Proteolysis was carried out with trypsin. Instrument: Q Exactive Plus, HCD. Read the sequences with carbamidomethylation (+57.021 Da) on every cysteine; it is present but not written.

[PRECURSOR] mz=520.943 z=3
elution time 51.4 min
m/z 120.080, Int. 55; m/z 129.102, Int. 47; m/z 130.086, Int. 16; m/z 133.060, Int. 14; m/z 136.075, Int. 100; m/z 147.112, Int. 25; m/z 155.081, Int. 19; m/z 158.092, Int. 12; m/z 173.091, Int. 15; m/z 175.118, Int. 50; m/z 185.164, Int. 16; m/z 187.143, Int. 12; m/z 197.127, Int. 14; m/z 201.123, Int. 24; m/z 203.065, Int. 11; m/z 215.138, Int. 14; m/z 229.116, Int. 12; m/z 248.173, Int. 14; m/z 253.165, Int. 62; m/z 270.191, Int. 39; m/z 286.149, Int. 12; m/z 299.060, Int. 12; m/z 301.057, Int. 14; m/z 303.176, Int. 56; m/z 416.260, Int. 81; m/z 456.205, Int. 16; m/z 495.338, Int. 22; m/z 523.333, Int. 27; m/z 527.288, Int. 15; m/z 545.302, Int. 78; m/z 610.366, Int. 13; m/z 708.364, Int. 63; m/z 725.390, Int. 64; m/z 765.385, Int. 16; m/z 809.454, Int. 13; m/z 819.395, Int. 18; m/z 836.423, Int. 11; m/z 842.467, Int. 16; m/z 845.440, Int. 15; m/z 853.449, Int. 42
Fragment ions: 175.118 = y1; 303.176 = y3; 416.260 = y4; 545.302 = y5; 708.364 = y6; 836.423 = y7; 270.191 = b2; 523.333 = b5; 610.366 = b6; 725.390 = b7; 853.449 = b8; 158.092 = y1-17; 286.149 = y3-17; 527.288 = y5-18; 819.395 = y7-17; 253.165 = b2-17; 495.338 = a5; 155.081 = PG internal; 203.065 = SD internal; 456.205 = PGVSD internal; 136.075 = imm. Y
Top hit: LRPGVSDQYEIGAR (0.99)
Matched intensity: 69%
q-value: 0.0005
Neutral mass: 1559.807 Da